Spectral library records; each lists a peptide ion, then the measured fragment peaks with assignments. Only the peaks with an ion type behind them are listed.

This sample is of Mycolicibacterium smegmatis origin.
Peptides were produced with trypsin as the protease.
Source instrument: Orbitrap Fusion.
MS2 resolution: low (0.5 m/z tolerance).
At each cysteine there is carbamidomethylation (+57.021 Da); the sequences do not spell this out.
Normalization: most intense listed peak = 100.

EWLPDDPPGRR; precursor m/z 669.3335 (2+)
157.09 8 y1-H2O
175.15 25 y1
288.14 16 a2
291.82 100 y5^2
298.16 19 b2-H2O
316.15 36 b2
349.32 8 y6^2
429.22 9 b3
455.46 12 y8^2
485.31 8 y4
511.86 5 y9^2
564.39 7 y5-H2O
565.37 15 y5-NH3
566.35 5 y5-NH3+i
582.38 81 y5
583.34 29 y5+i
660.55 10 parent-H2O^2
697.34 4 y6
892.39 3 y8-NH3
909.53 8 y8
910.46 3 y8+i
ID confidence: almost certain, 99%

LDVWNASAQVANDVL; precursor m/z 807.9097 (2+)
159.08 100 immonium W
211.16 42 b2-H2O
213.18 37 y2-H2O
229.04 57 b2
300.21 53 a3
328.23 51 b3
611.23 39 b5-NH3
628.36 61 b5
699.31 30 b6
758.30 32 y7
768.38 30 b7-H2O
857.53 33 b8
985.49 78 b9
ID confidence: almost certain, 99%

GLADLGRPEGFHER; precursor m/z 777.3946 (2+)
143.10 13 a2
171.06 12 b2
175.16 44 y1
224.13 7 b3-H2O
470.14 8 b5
599.56 100 y10^2
645.29 16 y5
655.41 10 a7
683.45 9 b7
768.74 58 parent-H2O^2
871.49 19 y7
872.43 7 y7+i
1312.71 12 y11
1379.70 14 b13
ID confidence: almost certain, 99%